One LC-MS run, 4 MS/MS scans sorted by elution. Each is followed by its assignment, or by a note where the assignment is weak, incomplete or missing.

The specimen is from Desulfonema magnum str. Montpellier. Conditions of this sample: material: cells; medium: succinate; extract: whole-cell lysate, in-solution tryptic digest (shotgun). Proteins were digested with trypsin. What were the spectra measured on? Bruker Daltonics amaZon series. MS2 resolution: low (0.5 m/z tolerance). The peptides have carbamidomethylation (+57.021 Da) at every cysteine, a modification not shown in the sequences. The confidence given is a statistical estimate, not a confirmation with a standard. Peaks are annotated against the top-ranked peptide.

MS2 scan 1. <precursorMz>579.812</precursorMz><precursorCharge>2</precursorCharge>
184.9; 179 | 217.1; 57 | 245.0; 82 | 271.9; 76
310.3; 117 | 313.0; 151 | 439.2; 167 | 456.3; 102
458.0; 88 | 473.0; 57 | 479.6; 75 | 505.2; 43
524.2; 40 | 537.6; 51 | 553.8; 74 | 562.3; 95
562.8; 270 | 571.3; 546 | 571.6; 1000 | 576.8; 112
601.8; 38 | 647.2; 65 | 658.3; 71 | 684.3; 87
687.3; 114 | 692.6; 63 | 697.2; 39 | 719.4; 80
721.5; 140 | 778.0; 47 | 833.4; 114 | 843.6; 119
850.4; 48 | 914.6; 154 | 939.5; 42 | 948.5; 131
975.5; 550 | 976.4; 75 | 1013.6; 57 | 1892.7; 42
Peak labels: y6 at 658.3 | y8 at 843.6 | y9 at 914.6 | y9^2 at 458.0 | b2 at 245.0 | y4-H2O at 456.3 | a2 at 217.1
Proposed peptide: MIAGQSPVVTR
Estimated probability: 70%
Next best: none of these - 30%

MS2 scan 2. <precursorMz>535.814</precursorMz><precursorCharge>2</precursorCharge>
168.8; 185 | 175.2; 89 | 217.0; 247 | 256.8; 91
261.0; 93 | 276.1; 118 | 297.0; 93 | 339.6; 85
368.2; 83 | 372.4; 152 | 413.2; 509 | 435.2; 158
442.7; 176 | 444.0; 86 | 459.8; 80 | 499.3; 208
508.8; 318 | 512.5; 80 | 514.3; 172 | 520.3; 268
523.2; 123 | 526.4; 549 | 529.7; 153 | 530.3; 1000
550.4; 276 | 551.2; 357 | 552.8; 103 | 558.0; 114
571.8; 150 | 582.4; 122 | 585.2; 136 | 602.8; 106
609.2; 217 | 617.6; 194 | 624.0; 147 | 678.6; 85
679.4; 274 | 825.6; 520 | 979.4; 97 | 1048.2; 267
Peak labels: none made
Proposed peptide: not identified

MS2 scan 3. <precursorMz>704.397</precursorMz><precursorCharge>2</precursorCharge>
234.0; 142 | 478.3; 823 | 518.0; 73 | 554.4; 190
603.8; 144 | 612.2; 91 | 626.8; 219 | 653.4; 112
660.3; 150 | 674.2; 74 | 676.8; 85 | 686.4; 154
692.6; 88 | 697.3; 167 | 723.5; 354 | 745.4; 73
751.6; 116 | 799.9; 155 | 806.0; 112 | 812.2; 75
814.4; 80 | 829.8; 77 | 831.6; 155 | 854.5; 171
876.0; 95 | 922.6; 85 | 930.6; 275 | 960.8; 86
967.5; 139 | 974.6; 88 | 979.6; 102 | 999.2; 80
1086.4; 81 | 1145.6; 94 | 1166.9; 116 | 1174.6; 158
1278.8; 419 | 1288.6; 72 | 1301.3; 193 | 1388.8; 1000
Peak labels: y2 at 234.0 | y4 at 478.3 | y7 at 854.5 | y8 at 967.5 | y10 at 1166.9 | b5 at 554.4 | b7 at 831.6 | b8 at 930.6 | b10 at 1174.6 | y6-NH3 at 674.2 | b7-NH3 at 814.4
Proposed peptide: KLAQIYNVPFSK
Estimated probability: 95%
Intensity explained: 33%; Bond coverage: 6 of 11; Protein's organism: Desulfonema magnum

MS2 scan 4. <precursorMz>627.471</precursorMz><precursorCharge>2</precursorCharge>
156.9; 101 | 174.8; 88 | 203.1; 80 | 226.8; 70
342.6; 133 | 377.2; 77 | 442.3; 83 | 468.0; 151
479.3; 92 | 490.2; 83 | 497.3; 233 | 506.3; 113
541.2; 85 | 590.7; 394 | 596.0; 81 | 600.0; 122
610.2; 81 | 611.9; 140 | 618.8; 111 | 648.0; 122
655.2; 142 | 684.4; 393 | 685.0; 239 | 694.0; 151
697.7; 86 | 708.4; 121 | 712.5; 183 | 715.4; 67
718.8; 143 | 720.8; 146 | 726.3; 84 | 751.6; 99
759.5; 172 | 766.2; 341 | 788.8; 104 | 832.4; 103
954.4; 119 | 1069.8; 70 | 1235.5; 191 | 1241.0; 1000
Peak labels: none made
Proposed peptide: not identified